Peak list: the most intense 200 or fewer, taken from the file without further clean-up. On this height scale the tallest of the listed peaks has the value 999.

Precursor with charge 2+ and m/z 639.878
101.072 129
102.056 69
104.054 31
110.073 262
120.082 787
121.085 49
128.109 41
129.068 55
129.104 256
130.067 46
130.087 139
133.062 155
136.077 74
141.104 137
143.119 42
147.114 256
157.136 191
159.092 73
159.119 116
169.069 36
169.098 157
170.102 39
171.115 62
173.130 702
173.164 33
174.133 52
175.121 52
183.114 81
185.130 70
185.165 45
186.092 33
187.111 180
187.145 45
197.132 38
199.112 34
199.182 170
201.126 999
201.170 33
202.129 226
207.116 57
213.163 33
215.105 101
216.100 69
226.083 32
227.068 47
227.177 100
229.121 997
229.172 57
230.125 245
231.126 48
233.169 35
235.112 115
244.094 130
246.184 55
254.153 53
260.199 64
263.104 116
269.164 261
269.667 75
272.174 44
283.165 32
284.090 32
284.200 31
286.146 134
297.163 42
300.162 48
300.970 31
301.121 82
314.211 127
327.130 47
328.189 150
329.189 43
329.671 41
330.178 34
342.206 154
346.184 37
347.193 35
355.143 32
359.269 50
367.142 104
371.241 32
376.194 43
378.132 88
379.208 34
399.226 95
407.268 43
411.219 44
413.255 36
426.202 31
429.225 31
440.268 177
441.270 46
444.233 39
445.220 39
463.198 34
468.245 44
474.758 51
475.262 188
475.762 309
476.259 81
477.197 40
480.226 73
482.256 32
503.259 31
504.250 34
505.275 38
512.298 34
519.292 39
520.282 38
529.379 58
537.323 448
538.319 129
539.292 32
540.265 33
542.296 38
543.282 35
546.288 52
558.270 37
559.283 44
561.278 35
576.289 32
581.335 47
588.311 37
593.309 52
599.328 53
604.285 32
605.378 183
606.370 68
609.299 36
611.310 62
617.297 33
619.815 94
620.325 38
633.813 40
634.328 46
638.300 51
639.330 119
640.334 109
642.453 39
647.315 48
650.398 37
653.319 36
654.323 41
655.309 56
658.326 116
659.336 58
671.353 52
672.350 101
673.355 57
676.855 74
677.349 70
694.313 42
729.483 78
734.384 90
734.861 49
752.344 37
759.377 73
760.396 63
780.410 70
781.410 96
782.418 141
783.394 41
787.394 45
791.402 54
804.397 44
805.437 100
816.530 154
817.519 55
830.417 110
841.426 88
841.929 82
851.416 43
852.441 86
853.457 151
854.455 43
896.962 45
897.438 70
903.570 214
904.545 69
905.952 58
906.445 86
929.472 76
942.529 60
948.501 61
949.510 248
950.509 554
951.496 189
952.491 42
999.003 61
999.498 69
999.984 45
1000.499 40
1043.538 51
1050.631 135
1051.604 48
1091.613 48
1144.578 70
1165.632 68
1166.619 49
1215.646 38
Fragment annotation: 147.114 y1 +K, 246.184 y2 +V, 359.269 y3 +I, 529.379 y5 +GI, 816.530 y8 +SSL, 903.570 y9 +S, 1050.631 y10 +F, 229.121 b2 +LD, 376.194 b3 +F, 129.104 y1-H2O, 130.087 y1-NH3, 201.126 a2, 284.200 int(LGI), 120.082 imm(F), 121.085 imm(F) 13C, 202.129 a2 13C, 230.125 b2 13C, 231.126 b2 13C2
Best candidate: LDFSSSLGIIVK (prob. 99%)
Theoretical neutral mass: 1277.7231 Da
Matched intensity: 25%
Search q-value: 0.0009
Protein: Myoferlin (MYOF, Q9NZM1)
Location: 59-70
Observed mass: 1277.741 Da
Residues the ladder does not order: L1-D2, S5-L7, G8-I9

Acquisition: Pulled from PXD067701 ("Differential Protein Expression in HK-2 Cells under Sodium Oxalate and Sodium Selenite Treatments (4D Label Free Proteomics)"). The origin of the sample is Homo sapiens. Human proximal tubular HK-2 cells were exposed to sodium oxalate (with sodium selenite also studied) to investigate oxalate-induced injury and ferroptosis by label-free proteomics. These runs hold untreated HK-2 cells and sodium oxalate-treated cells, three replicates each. Experimental condition: strain: HK-2; material: cells; treatment: sodium oxalate. Protease for the digest: trypsin. Acquisition details: instrument Q Exactive, fragmentation HCD.